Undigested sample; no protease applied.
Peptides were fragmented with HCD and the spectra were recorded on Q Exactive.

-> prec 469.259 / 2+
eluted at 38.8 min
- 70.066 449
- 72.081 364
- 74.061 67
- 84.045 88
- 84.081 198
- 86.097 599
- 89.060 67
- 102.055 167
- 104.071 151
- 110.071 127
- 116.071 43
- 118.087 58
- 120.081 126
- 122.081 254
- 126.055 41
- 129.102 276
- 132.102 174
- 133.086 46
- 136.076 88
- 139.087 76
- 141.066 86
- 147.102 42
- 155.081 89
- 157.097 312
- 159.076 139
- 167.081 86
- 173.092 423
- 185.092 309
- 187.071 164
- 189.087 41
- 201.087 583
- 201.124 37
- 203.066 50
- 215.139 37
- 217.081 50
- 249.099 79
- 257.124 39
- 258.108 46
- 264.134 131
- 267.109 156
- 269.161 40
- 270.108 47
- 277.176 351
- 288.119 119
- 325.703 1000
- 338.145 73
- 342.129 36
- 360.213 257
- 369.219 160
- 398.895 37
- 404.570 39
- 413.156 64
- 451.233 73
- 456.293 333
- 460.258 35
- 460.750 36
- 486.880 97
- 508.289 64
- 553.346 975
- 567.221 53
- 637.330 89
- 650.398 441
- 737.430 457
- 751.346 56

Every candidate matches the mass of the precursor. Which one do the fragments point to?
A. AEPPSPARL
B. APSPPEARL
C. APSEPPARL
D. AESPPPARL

Option: D; peptide: AESPPPARL.

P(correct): 99%
Identified fragments: 132.102 y1+ +L, 456.293 y4+ +PAR, 553.346 y5+ +P, 277.176 y5++, 650.398 y6+ +P, 325.703 y6++, 737.430 y7+ +S, 369.219 y7++, 201.087 b2+ +AE, 288.119 b3+ +S, 360.213 y7-H2O++, 270.108 b3-H2O+, 173.092 a2+, 460.258 parent-H2O++, 460.750 parent-NH3++, 157.097 internal SP-CO, 167.081 internal SP-H2O, 185.092 internal SP, 189.087 internal ES-CO, 217.081 internal ES, 70.066 immonium P, 84.045 immonium E-H2O, 86.097 immonium L/I, 102.055 immonium E